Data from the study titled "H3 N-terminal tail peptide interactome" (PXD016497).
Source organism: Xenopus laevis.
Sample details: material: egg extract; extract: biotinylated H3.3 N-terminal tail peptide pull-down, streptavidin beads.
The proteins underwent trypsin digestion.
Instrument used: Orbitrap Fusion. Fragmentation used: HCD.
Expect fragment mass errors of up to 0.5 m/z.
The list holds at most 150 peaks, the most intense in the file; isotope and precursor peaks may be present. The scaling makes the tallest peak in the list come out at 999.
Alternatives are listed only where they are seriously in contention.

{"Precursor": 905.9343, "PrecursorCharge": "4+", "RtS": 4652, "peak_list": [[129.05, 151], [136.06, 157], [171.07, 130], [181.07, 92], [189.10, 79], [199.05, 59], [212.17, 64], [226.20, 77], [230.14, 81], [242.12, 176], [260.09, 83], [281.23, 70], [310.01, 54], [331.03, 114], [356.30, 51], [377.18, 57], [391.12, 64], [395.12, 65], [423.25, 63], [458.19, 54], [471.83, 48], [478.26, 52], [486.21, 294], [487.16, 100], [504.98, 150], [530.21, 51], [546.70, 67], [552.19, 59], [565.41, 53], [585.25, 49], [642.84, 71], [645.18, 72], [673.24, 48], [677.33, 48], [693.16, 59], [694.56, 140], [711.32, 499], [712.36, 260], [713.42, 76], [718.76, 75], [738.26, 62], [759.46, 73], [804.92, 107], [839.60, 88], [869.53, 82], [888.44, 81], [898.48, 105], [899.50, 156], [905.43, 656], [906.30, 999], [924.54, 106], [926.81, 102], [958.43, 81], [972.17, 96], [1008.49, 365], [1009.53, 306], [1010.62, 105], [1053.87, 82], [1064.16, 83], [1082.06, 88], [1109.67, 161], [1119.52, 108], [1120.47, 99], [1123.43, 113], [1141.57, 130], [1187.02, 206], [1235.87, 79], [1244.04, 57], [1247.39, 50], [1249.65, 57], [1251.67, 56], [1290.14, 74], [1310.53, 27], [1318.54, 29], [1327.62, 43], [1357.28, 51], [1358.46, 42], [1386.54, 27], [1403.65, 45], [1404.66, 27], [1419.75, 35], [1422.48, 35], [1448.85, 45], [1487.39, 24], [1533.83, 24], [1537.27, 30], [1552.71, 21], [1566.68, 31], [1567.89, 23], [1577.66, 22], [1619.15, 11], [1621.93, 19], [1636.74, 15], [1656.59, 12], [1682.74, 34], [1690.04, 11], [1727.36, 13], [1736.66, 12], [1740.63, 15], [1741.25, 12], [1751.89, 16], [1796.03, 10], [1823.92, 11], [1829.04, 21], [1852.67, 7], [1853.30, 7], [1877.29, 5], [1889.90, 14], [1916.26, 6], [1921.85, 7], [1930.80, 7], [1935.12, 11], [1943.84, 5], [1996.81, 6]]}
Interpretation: TSAYESIDQHGTLYDNFTDNVLQPTVPQPNQK
How sure: fairly confident, 90%
PTMs: none; Elemental formula: C158H238N42O56; Intensity explained: 35%; Bond coverage: 13 of 31; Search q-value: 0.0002; Order taken from the database: T1-S2, S6-L13, D15-N16, D19-V21, L22-Q23, P24-V26, P27-Q28, P29-K32
Fragment assignments:
486.21,y4
711.32,y6
356.30,y6++
1008.49,y9
504.98,y9++
1249.65,y11
1577.66,y14
1109.67,y19++
189.10,b2
260.09,b3
423.25,b4
212.17,b4++
552.19,b5
1403.65,b13
1566.68,b14
898.48,b16++
972.17,b17++
129.05,y1-H2O
1119.52,y10-NH3
171.07,b2-H2O
242.12,b3-H2O
1386.54,b13-NH3
395.12,a4
136.06,immonium Y
487.16,y4 isotope
712.36,y6 isotope
1404.66,b13 isotope